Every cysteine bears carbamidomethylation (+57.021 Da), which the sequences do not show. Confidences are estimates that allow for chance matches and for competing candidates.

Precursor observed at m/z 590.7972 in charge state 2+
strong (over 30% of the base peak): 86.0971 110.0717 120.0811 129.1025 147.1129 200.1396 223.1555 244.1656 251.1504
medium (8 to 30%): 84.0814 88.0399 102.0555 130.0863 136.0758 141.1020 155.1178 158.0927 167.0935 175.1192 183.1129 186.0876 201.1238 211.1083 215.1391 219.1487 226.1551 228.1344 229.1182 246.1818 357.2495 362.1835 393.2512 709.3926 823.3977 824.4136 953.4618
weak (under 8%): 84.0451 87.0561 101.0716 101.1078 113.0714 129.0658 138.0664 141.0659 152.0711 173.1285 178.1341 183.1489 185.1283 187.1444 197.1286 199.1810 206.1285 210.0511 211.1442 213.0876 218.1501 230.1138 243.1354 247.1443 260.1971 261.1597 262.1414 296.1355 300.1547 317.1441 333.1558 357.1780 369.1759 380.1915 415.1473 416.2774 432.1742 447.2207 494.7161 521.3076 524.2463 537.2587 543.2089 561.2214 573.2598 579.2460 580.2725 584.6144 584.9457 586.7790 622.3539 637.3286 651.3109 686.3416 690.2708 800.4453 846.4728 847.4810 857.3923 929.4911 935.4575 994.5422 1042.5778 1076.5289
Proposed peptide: NLEDSTQFVK (99%)
Elemental formula: C51H81N13O19 | Precursor mass error: +2.3 ppm | Share of listed intensity explained: 44% | Cleavages seen: 8 of 9 | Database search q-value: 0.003 | Source protein: Calcium-transporting ATPase (sca-1, G5EEK8) | Species: Caenorhabditis elegans | Stretches of unproven order: N1-L2
Ion assignments: 200.1396: a2+ | 86.0971: imm(L/I) | 147.1129: y1+ | 120.0811: imm(F) | 129.1025: y1-H2O+ | 953.4618: y8+ | 824.4136: y7+ | 88.0399: imm(D) | 130.0863: y1-NH3+ | 228.1344: b2+ | 84.0814: imm(K-NH3) | 102.0555: imm(E) | 246.1818: y2+ | 393.2512: y3+ | 709.3926: y6+ | 211.1083: b2-NH3+ | 87.0561: a1+ | 935.4575: y8-H2O+ | 101.0716: imm(Q) | 84.0451: imm(E-H2O) | 357.1780: b3+ | 101.1078: imm(K) | 521.3076: y4+ | 317.1441: int. STQ | 432.1742: int. DSTQ | 622.3539: y5+

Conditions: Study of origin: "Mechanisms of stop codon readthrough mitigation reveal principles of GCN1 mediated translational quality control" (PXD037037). Species in the dataset: Caenorhabditis elegans and Homo sapiens. Digestion: trypsin. Acquisition: HCD on Q Exactive HF.